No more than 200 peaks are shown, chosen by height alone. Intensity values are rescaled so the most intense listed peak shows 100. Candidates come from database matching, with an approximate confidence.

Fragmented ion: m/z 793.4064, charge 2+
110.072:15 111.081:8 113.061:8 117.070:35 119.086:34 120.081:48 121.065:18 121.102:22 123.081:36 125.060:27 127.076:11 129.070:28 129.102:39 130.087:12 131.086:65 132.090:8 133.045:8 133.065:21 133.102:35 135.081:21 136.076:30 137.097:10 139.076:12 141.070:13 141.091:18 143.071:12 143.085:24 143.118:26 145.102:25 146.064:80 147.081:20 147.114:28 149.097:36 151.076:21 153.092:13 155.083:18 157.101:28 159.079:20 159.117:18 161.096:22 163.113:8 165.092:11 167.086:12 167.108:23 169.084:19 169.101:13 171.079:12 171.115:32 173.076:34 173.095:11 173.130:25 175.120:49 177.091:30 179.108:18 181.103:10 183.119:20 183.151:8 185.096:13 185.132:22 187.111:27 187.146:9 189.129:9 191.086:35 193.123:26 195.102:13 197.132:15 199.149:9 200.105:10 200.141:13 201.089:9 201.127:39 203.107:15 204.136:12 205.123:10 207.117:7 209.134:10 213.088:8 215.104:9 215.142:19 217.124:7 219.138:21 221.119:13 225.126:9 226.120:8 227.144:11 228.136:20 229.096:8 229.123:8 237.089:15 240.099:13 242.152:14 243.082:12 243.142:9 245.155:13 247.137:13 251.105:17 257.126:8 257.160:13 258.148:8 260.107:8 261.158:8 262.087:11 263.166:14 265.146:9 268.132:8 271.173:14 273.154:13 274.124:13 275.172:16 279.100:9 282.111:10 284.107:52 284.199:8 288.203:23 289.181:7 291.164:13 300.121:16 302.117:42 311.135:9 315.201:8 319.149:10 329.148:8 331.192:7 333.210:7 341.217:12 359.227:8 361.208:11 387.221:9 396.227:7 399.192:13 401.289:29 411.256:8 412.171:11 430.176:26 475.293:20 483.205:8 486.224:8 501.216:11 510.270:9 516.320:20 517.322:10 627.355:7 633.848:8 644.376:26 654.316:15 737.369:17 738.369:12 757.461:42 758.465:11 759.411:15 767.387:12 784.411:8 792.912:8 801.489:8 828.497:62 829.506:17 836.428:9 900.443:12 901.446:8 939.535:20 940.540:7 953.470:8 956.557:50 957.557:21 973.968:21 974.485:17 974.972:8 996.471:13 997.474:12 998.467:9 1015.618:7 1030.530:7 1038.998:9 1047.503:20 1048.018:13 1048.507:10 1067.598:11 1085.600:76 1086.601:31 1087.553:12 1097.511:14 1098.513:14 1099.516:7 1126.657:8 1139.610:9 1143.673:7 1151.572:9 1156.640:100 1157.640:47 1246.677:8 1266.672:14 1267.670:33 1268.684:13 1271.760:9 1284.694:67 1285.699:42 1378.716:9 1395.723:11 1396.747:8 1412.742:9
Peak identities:
175.12,y1 +R
288.20,y2 +L
401.29,y3 +I
516.32,y4 +D
644.38,y5 +Q
757.46,y6 +L
828.50,y7 +A
956.56,y8 +Q
1085.60,y9 +E
1156.64,y10 +A
1284.69,y11 +Q
1412.74,y12 +Q
302.12,b2 +[+42.0106]-MQ
430.18,b3 +Q
501.22,b4 +A
627.36,y5-NH3
939.54,y8-NH3
1067.60,y9-H2O
1139.61,y10-NH3
1266.67,y11-H2O
1267.67,y11-NH3
633.85,y11-H2O^2+
1395.72,y12-NH3
284.11,b2-H2O
412.17,b3-H2O
483.21,b4-H2O
146.06,a1
274.12,a2
784.41,precursor-H2O^2+
311.14,internal QAE-H2O
329.15,internal QAE
517.32,y4 13C
758.47,y6 13C
829.51,y7 13C
940.54,y8-NH3 13C
957.56,y8 13C
1086.60,y9 13C
1157.64,y10 13C
1268.68,y11-NH3 13C
1285.70,y11 13C
Hits:
  [+42.0106]-MQQAEQALQDILR (0.75)

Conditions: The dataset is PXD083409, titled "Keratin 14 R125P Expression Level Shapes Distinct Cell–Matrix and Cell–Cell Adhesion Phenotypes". The specimen is from Homo sapiens. Recorded for this sample: material: integrin adhesion complexes from keratinocytes; time: 72 h culture; extract: DTBP-crosslinked integrin adhesion complex isolation, in-gel trypsin digestion. Proteins were cut into peptides with trypsin. The experiment used Q Exactive HF as its mass spectrometer.